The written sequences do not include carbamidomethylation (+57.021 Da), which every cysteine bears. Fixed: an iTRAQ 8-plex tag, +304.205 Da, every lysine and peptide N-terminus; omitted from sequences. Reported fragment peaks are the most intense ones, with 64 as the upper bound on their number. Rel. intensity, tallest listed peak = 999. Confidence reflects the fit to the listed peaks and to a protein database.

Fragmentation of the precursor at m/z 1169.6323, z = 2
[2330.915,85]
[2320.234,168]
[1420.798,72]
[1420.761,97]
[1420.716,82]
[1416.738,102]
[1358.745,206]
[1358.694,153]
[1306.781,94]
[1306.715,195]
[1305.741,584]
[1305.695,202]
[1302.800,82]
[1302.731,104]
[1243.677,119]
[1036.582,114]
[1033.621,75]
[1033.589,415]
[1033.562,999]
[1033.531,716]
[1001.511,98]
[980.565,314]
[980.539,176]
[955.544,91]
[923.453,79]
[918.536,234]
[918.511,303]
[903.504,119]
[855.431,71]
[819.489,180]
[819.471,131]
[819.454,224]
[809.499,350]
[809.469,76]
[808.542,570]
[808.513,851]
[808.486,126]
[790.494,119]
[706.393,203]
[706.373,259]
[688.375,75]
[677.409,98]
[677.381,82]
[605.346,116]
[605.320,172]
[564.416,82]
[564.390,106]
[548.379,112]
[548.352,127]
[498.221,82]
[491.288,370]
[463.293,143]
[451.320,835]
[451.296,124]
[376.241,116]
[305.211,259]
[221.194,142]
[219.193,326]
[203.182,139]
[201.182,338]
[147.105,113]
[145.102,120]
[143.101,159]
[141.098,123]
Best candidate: WNTIVDPLN[Deamidated]GDPFIK (very high)
Chemical formula: C95[13C]14H168N24[15N]2O30
Bond coverage: 10 of 14
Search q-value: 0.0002
Residues whose order the peaks leave open: P7-L8, G10-D11, P12-I14
Peaks accounted for: 451.32 [y1], 808.51 [y4], 980.57 [y6], 1305.74 [y9], 1420.76 [y10], 491.29 [b1], 605.35 [b2], 706.37 [b3], 819.47 [b4], 918.54 [b5], 1033.56 [b6], 1243.68 [b8], 1358.75 [b9], 688.38 [b3-H2O], 463.29 [a1], 498.22 [PLN[Deamidated]GD internal], 305.21 [cleaved tag]

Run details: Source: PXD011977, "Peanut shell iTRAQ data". Origin (species): Arachis hypogaea. The sample: run type: fraction series; material: shell; extract: high-pH reversed-phase peptide fraction; itraq channels: mixed treatment conditions. Protease for the digest: trypsin. Spectra were acquired on TripleTOF 5600.